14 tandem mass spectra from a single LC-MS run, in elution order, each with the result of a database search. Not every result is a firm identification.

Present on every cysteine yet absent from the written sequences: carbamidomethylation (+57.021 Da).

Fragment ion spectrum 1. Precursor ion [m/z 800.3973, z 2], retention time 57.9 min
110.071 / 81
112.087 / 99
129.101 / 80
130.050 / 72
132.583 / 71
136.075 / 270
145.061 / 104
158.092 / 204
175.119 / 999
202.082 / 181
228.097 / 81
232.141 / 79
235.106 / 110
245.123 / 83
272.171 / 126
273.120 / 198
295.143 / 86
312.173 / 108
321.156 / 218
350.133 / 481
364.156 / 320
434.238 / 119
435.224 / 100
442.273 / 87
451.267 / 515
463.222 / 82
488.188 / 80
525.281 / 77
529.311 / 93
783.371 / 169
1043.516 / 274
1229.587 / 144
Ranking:
- SGGAVANGGGGGGTASPLGR (confidence 0.90)
Mods: none
What each peak is: 175.119 y1; 232.141 y2; 442.273 y4; 529.311 y5; 1043.516 y13; 145.061 b2; 202.082 b3; 273.120 b4; 158.092 y1-NH3; 245.123 a4; 112.087 R-NH3 immonium

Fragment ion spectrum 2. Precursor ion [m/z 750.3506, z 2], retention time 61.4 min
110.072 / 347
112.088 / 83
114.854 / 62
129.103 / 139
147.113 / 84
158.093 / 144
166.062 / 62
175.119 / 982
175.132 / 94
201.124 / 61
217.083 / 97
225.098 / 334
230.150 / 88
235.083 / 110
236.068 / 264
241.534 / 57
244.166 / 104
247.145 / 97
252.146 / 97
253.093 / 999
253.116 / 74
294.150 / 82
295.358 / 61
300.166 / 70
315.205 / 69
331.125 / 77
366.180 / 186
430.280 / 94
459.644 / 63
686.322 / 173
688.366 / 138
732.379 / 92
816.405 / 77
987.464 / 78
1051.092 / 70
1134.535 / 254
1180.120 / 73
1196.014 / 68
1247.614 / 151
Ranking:
- DHLTETDEEIAAR (confidence 0.90)
Mods: none
What each peak is: 175.119 y1; 430.280 y4; 688.366 y6; 1134.535 y10; 1247.614 y11; 253.093 b2; 366.180 b3; 158.093 y1-NH3; 300.166 y3-NH3; 235.083 b2-H2O; 225.098 a2; 217.083 int(TD); 110.072 H immonium; 112.088 R-NH3 immonium

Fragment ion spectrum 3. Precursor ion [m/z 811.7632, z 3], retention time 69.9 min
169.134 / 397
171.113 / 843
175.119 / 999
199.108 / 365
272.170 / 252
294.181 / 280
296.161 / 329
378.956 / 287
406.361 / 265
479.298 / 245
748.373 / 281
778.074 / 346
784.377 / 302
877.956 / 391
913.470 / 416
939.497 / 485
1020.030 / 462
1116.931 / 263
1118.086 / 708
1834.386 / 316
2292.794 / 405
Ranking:
- TPPVGGVAAGASAGSGTRPPAGGATAAAR (confidence 0.90)
Mods: none
What each peak is: 175.119 y1; 939.497 y11; 877.956 y21²⁺; 913.470 y22²⁺; 1020.030 y25²⁺; 1118.086 y27²⁺; 778.074 y28³⁺; 199.108 b2; 296.161 b3; 171.113 a2; 294.181 int(PPV)

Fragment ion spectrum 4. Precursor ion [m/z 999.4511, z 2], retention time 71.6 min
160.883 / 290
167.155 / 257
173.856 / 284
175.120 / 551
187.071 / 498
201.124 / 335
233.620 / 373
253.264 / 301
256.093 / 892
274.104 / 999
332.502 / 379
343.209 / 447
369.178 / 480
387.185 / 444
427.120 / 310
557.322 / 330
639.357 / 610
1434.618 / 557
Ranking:
- DASLIESHDM(ox)DEGPAAPAR (confidence 0.90)
Mods: oxidation on M10
What each peak is: 175.120 y1; 343.209 y3; 639.357 y7; 187.071 b2; 274.104 b3; 387.185 b4; 1434.618 y14-CH4SO; 256.093 b3-H2O; 369.178 b4-H2O; 201.124 int(SL)

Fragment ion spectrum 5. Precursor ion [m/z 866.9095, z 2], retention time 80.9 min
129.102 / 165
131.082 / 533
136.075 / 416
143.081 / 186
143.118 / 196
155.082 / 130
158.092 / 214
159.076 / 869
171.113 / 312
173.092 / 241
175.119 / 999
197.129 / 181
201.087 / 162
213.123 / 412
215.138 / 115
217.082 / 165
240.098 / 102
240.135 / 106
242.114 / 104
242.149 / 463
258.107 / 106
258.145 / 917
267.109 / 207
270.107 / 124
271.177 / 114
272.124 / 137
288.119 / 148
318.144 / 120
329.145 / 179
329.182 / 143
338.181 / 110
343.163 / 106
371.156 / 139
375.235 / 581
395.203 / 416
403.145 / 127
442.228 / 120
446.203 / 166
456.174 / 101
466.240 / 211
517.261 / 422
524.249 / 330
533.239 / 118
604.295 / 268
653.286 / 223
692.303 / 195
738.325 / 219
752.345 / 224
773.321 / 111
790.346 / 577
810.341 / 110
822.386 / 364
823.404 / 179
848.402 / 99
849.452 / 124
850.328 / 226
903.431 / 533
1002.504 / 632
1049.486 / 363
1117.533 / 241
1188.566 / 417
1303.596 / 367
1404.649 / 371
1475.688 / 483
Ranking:
- SAVATDADVLHEEGYR (confidence 0.99)
Mods: none
What each peak is: 175.119 y1; 338.181 y2; 395.203 y3; 524.249 y4; 653.286 y5; 790.346 y6; 903.431 y7; 1002.504 y8; 1117.533 y9; 1188.566 y10; 1303.596 y11; 1404.649 y12; 1475.688 y13; 823.404 y15²⁺; 159.076 b2; 258.145 b3; 329.182 b4; 158.092 y1-NH3; 773.321 y6-NH3; 240.135 b3-H2O; 131.082 a2; 143.118 int(AV-CO); 155.082 int(AT-H2O); 171.113 int(AV); 173.092 int(AT); 217.082 int(TD); 242.149 int(AVA); 267.109 int(HE); 270.107 int(ATD-H2O); 288.119 int(ATD); 403.145 int(TDAD); 136.075 Y immonium

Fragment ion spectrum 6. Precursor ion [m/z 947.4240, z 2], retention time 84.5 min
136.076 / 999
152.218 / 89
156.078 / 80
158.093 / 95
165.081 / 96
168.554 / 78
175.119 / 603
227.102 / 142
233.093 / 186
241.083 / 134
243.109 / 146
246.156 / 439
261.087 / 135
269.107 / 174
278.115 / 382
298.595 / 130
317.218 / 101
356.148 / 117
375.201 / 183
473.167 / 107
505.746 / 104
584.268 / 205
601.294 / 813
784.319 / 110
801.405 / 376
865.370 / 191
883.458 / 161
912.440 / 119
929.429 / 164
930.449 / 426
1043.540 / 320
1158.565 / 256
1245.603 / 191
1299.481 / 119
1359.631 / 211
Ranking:
- YNQENSDIESLPEEAR (confidence 0.99)
Mods: none
What each peak is: 175.119 y1; 246.156 y2; 375.201 y3; 601.294 y5; 801.405 y7; 930.449 y8; 1043.540 y9; 1158.565 y10; 1245.603 y11; 1359.631 y12; 278.115 b2; 158.093 y1-NH3; 584.268 y5-NH3; 912.440 y8-H2O; 261.087 b2-NH3; 227.102 int(PE); 243.109 int(NQ); 356.148 int(PEE); 136.076 Y immonium

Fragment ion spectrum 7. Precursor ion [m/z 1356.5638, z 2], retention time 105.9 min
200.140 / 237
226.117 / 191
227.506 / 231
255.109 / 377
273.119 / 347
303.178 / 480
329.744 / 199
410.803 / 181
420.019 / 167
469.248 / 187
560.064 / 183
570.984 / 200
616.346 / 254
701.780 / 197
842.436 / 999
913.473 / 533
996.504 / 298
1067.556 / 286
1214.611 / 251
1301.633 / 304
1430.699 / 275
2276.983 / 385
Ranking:
- GSQVGDAEDEDDESFAM(ox)APEALEQR (confidence 0.60)
What each peak is: 303.178 y2; 616.346 y5; 842.436 y7; 913.473 y8; 273.119 b3; 1067.556 y10-CH4SO; 1214.611 y11-CH4SO; 1430.699 y13-CH4SO; 255.109 b3-H2O

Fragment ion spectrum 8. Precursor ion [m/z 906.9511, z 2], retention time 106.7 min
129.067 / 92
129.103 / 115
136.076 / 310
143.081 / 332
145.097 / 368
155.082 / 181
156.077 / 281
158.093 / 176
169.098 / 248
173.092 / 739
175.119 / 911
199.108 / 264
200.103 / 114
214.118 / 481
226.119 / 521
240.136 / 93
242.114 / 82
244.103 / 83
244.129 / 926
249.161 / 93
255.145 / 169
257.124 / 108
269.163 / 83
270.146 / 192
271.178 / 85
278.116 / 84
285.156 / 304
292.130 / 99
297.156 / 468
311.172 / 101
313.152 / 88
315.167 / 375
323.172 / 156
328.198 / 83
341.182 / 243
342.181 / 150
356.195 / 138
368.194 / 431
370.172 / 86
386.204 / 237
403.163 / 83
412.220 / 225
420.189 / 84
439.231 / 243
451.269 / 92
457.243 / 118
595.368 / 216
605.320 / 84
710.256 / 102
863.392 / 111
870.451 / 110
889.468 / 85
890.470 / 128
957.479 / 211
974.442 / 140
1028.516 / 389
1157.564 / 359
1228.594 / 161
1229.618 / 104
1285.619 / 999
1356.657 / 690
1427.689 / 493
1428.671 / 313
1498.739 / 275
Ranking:
- TAAAAAAGAEASYQQYLR (confidence 0.99)
Mods: none
What each peak is: 175.119 y1; 451.269 y3; 870.451 y6; 957.479 y7; 1028.516 y8; 1157.564 y9; 1228.594 y10; 1285.619 y11; 1356.657 y12; 1427.689 y13; 1498.739 y14; 173.092 b2; 244.129 b3; 315.167 b4; 386.204 b5; 457.243 b6; 158.093 y1-NH3; 271.178 y2-NH3; 155.082 b2-H2O; 226.119 b3-H2O; 297.156 b4-H2O; 368.194 b5-H2O; 439.231 b6-H2O; 145.097 a2; 129.067 int(AG); 143.081 int(AA); 200.103 int(AAG); 214.118 int(AAA); 257.124 int(QQ); 285.156 int(AAAA); 292.130 int(YQ); 420.189 int(YQQ); 136.076 Y immonium

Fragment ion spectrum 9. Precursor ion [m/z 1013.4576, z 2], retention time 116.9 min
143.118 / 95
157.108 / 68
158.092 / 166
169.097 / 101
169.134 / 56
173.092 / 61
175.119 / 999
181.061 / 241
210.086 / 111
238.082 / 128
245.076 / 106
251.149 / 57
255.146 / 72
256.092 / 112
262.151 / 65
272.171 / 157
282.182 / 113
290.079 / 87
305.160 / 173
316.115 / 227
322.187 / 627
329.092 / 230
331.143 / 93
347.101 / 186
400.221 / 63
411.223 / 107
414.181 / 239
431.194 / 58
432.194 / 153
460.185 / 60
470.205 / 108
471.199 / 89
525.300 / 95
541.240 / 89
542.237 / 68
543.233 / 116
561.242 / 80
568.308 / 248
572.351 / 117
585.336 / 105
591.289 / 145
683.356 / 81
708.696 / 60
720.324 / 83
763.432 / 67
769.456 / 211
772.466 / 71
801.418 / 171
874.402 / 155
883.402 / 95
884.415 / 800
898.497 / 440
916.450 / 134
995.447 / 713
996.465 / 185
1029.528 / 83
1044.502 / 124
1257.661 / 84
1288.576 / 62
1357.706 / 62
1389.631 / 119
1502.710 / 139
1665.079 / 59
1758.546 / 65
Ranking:
- ECGILTEDAVAM(ox)EGPDFR (confidence 0.90)
Mods: oxidation on M12
What each peak is: 175.119 y1; 322.187 y2; 591.289 y5; 720.324 y6; 290.079 b2; 347.101 b3; 460.185 b4; 157.108 y1-H2O; 158.092 y1-NH3; 305.160 y2-NH3; 874.402 y8-CH4SO; 1288.576 y12-CH4SO; 1389.631 y13-CH4SO; 1502.710 y14-CH4SO; 329.092 b3-H2O; 432.194 a4; 316.115 int(EDA); 331.143 int(CGI)

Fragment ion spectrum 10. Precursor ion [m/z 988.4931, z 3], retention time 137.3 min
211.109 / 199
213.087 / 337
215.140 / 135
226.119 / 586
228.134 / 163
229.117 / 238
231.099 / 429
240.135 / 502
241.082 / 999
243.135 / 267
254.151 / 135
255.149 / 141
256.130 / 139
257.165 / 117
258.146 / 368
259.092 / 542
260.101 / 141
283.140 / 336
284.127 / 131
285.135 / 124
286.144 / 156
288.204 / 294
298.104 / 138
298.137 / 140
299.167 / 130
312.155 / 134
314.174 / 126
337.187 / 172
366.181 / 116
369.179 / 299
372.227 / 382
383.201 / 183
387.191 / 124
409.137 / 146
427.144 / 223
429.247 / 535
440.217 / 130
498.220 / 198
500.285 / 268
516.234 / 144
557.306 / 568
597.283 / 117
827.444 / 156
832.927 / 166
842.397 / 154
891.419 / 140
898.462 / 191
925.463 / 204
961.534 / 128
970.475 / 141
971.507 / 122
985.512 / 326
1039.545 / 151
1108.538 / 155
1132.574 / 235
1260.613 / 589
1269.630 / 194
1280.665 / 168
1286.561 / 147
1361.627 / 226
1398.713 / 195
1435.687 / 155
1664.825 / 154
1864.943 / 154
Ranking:
- EEEGVGSLEAVAGAGPLGAHFSAGNVGAGPQK (confidence 0.90)
Mods: none
What each peak is: 372.227 y3; 429.247 y4; 500.285 y5; 557.306 y6; 827.444 y9; 898.462 y10; 985.512 y11; 1132.574 y12; 1269.630 y13; 1664.825 y18; 832.927 y18²⁺; 259.092 b2; 258.146 y2-NH3; 241.082 b2-H2O; 427.144 b4-H2O; 1435.687 b16-H2O; 231.099 a2; 226.119 int(AGP); 228.134 int(VAG); 283.140 int(GPQ); 314.174 int(LEA); 387.191 int(GSLE)

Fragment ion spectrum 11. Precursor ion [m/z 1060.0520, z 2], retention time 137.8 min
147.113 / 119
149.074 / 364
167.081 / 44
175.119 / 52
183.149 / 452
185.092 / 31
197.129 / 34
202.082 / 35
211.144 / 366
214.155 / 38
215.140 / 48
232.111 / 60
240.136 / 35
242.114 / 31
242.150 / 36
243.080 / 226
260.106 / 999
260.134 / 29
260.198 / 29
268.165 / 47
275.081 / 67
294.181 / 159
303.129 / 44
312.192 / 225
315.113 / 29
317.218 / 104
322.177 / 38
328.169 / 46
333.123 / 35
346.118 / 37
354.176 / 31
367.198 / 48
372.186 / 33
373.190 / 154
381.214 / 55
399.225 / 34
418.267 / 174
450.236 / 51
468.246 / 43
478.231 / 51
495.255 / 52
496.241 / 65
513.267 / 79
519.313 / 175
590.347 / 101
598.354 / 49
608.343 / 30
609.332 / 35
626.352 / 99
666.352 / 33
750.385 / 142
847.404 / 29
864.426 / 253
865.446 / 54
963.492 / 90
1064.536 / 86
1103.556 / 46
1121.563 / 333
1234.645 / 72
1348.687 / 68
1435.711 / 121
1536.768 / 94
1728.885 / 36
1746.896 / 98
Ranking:
- MQLPLTSNLGTVNCATTGIK (confidence 0.99)
Mods: only the fixed ones
What each peak is: 147.113 y1; 260.198 y2; 317.218 y3; 418.267 y4; 519.313 y5; 590.347 y6; 750.385 y7; 864.426 y8; 963.492 y9; 1064.536 y10; 1121.563 y11; 1234.645 y12; 1348.687 y13; 1435.711 y14; 1536.768 y15; 1746.896 y17; 260.106 b2; 373.190 b3; 847.404 y8-NH3; 1103.556 y11-H2O; 1728.885 y17-H2O; 865.446 y17-NH3²⁺; 243.080 b2-NH3; 232.111 a2; 183.149 int(LP-CO); 197.129 int(LT-H2O); 202.082 int(SN); 211.144 int(LP); 214.155 int(QL-CO); 215.140 int(LT); 242.150 int(QL); 275.081 int(NC); 294.181 int(PLT-H2O); 303.129 int(TSN); 312.192 int(PLT); 315.113 int(CAT-H2O); 333.123 int(CAT); 346.118 int(NCA); 372.186 int(SNLG); 399.225 int(PLTS); 513.267 int(PLTSN); 626.352 int(PLTSNL)

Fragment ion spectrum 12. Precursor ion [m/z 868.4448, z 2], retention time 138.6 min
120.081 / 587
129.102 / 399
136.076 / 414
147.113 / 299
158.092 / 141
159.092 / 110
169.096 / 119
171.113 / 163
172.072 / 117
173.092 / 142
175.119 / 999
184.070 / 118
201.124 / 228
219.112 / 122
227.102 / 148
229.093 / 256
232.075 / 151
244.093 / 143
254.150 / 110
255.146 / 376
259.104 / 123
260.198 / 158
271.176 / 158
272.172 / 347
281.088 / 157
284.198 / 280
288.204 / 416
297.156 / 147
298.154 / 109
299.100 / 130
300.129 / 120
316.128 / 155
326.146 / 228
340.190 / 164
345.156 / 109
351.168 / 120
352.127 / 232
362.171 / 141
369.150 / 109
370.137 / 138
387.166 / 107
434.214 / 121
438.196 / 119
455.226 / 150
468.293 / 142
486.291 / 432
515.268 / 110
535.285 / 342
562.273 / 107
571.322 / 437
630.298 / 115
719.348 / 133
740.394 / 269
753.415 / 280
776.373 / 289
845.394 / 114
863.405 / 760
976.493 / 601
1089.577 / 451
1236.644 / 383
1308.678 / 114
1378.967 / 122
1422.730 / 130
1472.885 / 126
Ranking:
- LSNGGAFLLSGGMGGELR (confidence 0.99)
Mods: none
What each peak is: 175.119 y1; 288.204 y2; 719.348 y7; 776.373 y8; 863.405 y9; 976.493 y10; 1089.577 y11; 1236.644 y12; 201.124 b2; 158.092 y1-NH3; 271.176 y2-NH3; 845.394 y9-H2O; 297.156 b3-H2O; 229.093 int(NGG); 244.093 int(GGE); 259.104 int(SNG); 300.129 int(NGGA); 316.128 int(SNGG); 120.081 F immonium

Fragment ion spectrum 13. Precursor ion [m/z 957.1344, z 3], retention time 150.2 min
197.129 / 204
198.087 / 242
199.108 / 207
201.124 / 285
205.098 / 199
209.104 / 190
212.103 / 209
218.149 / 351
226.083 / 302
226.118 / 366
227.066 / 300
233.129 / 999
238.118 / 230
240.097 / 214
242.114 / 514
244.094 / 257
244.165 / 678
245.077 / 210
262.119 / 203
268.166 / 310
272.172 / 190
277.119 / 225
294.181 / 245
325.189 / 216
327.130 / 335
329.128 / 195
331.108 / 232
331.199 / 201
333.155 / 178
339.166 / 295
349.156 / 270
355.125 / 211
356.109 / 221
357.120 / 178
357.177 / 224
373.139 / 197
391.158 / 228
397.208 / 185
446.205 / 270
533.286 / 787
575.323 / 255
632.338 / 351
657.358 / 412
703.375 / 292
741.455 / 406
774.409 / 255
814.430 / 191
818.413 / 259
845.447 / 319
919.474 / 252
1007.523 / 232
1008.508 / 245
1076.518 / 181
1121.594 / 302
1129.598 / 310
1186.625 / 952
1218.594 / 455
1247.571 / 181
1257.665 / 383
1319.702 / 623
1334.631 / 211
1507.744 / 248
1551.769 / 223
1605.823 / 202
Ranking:
- QDEMNFEVLGTPNHAGPITGLDVCVR (confidence 0.90)
Mods: only the fixed ones
What each peak is: 533.286 y4; 818.413 y7; 919.474 y8; 1129.598 y10; 1186.625 y11; 1257.665 y12; 1605.823 y15; 244.094 b2; 373.139 b3; 1218.594 b23²⁺; 226.083 b2-H2O; 227.066 b2-NH3; 355.125 b3-H2O; 356.109 b3-NH3; 226.118 int(AGP); 268.166 int(GPI)
Probable co-eluting peptide: VSCTFPTLYAAAGPFSPK, 2+, precursor 957.48. Ions: 244.165 y2; 331.199 y3; 575.323 y5; 632.338 y6; 703.375 y7; 1319.702 y13

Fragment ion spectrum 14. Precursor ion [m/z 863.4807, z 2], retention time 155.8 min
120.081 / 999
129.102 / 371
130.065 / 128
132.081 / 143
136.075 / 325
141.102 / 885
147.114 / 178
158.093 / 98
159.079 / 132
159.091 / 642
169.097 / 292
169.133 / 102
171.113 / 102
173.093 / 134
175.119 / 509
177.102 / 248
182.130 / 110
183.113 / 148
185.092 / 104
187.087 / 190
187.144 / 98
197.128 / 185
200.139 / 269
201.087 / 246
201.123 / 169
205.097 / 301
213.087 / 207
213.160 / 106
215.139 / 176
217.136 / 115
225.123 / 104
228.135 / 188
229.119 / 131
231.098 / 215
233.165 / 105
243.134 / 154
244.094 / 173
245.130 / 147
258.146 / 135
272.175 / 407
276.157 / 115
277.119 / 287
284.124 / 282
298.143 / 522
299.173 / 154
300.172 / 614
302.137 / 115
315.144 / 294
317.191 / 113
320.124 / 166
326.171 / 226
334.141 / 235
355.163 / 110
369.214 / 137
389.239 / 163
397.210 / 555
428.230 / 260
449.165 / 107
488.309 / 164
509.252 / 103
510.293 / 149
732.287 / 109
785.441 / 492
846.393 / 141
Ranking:
- IWQVAETLPAEVLEK (confidence 0.99)
Mods: none
What each peak is: 147.114 y1; 276.157 y2; 389.239 y3; 488.309 y4; 785.441 y7; 300.172 b2; 428.230 b3; 129.102 y1-H2O; 258.146 y2-H2O; 272.175 a2; 284.124 int(AET-H2O); 298.143 int(PAE); 299.173 int(QVA); 302.137 int(AET); 397.210 int(PAEV); 510.293 int(PAEVL); 159.091 W immonium

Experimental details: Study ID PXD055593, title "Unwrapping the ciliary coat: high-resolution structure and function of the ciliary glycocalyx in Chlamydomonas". In terms of species, the sample is from Chlamydomonas reinhardtii. Isolated cilia lysed in Tris/SDS buffer with sonication, 60 µg protein digested with trypsin and desalted; nano-LC on a 50 cm C18 column, Q Exactive HF, in-source collision-induced dissociation MS/MS for N-glycopeptide identification. Conditions of this sample: strain: M32; genotype: wild type; material: isolated cilia. The sample was digested using trypsin. Fragmentation: HCD; instrument: Q Exactive HF.